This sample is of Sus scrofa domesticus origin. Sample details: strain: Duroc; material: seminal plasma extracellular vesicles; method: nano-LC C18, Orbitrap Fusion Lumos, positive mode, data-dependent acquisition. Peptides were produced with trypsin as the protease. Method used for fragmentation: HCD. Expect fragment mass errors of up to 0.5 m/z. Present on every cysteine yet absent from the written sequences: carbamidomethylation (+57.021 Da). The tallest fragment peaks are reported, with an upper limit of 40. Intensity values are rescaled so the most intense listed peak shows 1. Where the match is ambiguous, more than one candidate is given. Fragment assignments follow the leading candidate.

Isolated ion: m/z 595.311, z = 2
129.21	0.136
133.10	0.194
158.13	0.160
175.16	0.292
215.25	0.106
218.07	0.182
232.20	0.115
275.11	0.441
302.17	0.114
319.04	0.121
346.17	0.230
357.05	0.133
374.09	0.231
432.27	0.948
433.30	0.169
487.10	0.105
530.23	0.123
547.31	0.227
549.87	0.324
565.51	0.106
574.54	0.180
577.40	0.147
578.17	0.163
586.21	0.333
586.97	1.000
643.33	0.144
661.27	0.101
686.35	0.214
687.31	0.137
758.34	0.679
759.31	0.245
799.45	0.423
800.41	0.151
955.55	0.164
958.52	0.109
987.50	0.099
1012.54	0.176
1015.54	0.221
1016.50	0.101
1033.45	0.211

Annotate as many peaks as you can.
m/z 133.10: a1
m/z 158.13: y1-NH3
m/z 175.16: y1
m/z 218.07: b2
m/z 232.20: y2
m/z 275.11: b3
m/z 302.17: y3-NH3
m/z 346.17: a4
m/z 374.09: b4
m/z 432.27: y4
m/z 433.30: y4 iso1
m/z 487.10: y9++ or b5
m/z 530.23: y5-NH3
m/z 547.31: y5
m/z 586.21: precursor-H2O++
m/z 643.33: b6
m/z 686.35: y6-NH3
m/z 758.34: b7
m/z 759.31: b7 iso1
m/z 799.45: y7-NH3
m/z 800.41: y7-NH3 iso1
m/z 955.55: y9-NH3
m/z 958.52: b9
m/z 987.50: a10
m/z 1012.54: y10-NH3
m/z 1015.54: b10
m/z 1016.50: b10 iso1

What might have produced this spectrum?
CGGVLRDLSGR 99%